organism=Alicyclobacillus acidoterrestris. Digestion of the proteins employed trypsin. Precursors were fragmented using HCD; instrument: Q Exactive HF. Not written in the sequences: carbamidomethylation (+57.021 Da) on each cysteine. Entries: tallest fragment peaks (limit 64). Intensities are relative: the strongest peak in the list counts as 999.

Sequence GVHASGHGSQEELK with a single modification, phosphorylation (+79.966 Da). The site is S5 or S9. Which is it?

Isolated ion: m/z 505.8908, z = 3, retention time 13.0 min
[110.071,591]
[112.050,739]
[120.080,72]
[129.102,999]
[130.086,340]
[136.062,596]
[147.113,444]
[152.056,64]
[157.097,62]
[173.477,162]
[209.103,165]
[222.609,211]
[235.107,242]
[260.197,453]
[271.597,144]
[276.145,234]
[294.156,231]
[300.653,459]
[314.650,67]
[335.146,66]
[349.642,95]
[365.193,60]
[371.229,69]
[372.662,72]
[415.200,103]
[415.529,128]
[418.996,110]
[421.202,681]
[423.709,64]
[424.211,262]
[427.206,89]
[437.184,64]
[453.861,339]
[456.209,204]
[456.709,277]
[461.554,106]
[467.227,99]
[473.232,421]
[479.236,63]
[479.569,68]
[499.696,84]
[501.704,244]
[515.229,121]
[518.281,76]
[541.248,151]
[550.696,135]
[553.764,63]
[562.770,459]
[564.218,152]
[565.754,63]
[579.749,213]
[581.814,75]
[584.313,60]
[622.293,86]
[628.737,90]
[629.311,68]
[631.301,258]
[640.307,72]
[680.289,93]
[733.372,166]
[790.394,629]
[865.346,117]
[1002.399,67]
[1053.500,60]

Ion evidence (y6 at 733.372 and y7 at 790.394) fits S5, not S9. Localized to S5: GVHAS[+79.9663]GHGSQEELK.

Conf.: very high, 99%
Labelled peaks: 147.113 -> y1 +K | 260.197 -> y2 +L | 518.281 -> y4 +EE | 733.372 -> y6 +SQ | 790.394 -> y7 +G | 680.289 -> y12++ | 453.861 -> y12+++ | 157.097 -> b2 +GV | 294.156 -> b3 +H | 365.193 -> b4 +A | 499.696 -> b10++ | 564.218 -> b11++ +E | 628.737 -> b12++ +E | 130.086 -> y1-NH3 | 371.229 -> y3-H2O | 629.311 -> y5-NH3 | 1053.500 -> y10-H3PO4 | 562.770 -> y11-H3PO4++ | 631.301 -> y12-H3PO4++ | 276.145 -> b3-H2O | 314.650 -> b7-H3PO4++ | 515.229 -> b11-H3PO4++ | 579.749 -> b12-H3PO4++ | 129.102 -> a2 | 473.232 -> prec-H3PO4+++ | 209.103 -> internal HA | 110.071 -> imm H